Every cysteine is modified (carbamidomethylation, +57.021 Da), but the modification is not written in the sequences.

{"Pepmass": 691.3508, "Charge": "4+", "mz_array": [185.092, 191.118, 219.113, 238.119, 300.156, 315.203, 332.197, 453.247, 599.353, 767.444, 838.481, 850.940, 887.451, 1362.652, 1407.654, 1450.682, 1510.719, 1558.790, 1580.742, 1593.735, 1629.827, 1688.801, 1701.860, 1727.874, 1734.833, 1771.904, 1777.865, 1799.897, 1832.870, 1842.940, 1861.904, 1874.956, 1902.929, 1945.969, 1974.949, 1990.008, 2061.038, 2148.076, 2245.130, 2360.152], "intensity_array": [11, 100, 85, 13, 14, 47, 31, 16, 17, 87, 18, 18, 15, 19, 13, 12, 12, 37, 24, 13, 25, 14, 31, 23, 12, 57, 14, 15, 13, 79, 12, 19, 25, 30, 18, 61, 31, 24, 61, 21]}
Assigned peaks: none made
Suggested sequence: unidentified

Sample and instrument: Derived from Cricetulus griseus. The proteins underwent trypsin digestion. Spectrometer: Q Exactive HF. Fragments with a clear isotope pattern were recalculated as singly charged ions.